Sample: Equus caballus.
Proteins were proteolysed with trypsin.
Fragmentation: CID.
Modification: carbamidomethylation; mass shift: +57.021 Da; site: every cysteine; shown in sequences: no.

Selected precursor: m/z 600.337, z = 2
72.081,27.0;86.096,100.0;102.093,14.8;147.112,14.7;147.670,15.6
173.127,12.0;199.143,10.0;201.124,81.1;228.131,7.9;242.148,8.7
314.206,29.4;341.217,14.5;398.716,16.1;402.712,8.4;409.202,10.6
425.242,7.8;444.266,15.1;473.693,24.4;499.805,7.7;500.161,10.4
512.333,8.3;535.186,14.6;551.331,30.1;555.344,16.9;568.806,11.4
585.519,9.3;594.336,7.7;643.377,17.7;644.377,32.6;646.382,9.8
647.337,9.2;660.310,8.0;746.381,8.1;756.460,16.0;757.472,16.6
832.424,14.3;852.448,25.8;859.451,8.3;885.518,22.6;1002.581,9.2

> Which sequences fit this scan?
LNLITVHFDK
ID confidence: 99%

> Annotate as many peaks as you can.
72.081 = imm V | 86.096 = imm L/I | 147.112 = y1 | 228.131 = b2 | 314.206 = int(ITV) | 341.217 = b3 | 409.202 = y3 | 555.344 = b5 | 746.381 = y6 | 859.451 = y7

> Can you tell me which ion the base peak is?
The annotation at m/z 86.096 is imm L/I, which stands for the immonium ion of leucine or isoleucine.